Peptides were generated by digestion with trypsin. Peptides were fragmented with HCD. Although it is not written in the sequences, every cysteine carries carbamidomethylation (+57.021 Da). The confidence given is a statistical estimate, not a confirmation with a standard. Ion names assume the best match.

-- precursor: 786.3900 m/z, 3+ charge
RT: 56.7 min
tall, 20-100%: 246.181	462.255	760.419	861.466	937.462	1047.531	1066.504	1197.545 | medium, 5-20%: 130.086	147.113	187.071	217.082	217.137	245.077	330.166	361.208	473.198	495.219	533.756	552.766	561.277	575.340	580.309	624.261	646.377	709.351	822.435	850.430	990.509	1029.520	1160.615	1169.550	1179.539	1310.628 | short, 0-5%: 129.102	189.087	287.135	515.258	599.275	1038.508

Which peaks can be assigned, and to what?
147.113: y1, 246.181: y2, 361.208: y3, 462.255: y4, 575.340: y5, 646.377: y6, 760.419: y7, 861.466: y8, 990.509: y9, 1047.531: y10, 1160.615: y11, 217.082: b2, 330.166: b3, 580.309: b5, 709.351: b6, 822.435: b7, 937.462: b8, 1066.504: b9, 533.756: b9^2+, 1197.545: b10, 599.275: b10^2+, 1310.628: b11, 129.102: y1-H2O, 130.086: y1-NH3, 1029.520: y10-H2O, 1179.539: b10-H2O, 189.087: a2, 1038.508: a9, 1169.550: a10, 187.071: int(GE), 245.077: int(DE), 287.135: int(TNA), 495.219: int(HELD)

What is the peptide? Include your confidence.
SEIIHELDEMIGETNALTDVK
How sure: firm, 99%
Competing matches: none close

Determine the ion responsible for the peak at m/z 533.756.
m/z 533.756 = b9^2+; the first 9 residues (SEIIHELDE), charge 2+.

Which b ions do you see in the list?
b2, b3, b5, b6, b7, b8, b9, b10 and b11.

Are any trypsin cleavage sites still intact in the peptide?
Count: 0.